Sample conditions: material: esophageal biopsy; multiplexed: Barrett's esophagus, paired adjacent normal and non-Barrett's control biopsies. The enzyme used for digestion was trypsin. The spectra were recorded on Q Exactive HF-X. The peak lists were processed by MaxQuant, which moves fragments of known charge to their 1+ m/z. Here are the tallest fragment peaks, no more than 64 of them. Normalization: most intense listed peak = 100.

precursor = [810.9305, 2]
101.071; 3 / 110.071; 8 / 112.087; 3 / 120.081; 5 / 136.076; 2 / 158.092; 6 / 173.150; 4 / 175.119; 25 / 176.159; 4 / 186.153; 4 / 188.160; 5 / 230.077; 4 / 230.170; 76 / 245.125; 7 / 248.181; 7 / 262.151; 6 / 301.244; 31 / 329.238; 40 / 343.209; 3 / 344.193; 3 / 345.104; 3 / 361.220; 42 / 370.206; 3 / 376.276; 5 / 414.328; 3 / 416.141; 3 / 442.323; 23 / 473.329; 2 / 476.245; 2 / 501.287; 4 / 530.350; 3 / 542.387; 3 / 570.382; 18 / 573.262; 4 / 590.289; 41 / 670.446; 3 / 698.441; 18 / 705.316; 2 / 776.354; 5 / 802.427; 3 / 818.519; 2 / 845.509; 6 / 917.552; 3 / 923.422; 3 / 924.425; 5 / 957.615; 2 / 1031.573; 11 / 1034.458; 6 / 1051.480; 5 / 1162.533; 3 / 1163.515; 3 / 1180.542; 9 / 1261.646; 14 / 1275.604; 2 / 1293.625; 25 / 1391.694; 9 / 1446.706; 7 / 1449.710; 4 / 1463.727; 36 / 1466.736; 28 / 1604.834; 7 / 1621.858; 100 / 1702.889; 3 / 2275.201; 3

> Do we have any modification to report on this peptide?
Yes, namely a TMT 6/10/11-plex tag on the N-terminus.

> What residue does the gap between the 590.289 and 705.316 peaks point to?
The spacing comes out at 115.027. That corresponds to aspartate (D), residue mass 115.027.

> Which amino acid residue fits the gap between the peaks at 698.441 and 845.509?
The interval measures 147.068 and matches phenylalanine (F), residue mass 147.068.

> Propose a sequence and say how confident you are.
#1 (+229.16)-VLQQFADNDVSR [99%]

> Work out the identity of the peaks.
* 230.170 = cleaved tag
* 361.220 = y3
* 590.289 = y5
* 329.238 = b1
* 301.244 = a1
* 175.119 = y1
* 442.323 = b2
* 570.382 = b3
* 698.441 = b4
* 1031.573 = b7
* 245.125 = y2-NH3
* 158.092 = y1-NH3
* 845.509 = b5
* 262.151 = y2
* 1034.458 = y9-NH3
* 120.081 = imm(F)
* 776.354 = y7
* 1051.480 = y9
* 230.077 = int DN
* 573.262 = y5-NH3
* 112.087 = imm(R-NH3)
* 101.071 = imm(Q)
* 670.446 = a4
* 923.422 = y8
* 343.209 = y3-H2O
* 416.141 = int ADND
* 542.387 = a3
* 344.193 = y3-NH3
* 370.206 = int LQQ
* 345.104 = int DND
* 414.328 = a2
* 705.316 = y6
* 476.245 = y4
* 1275.604 = y11-NH3

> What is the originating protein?
Peroxisomal multifunctional enzyme type 2 (HSD17B4, P51659), residues 544 to 555.

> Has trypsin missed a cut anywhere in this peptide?
None were missed.

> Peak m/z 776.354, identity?
The ion y7 accounts for m/z 776.354: the last 7 residues (ADNDVSR), charge 1+.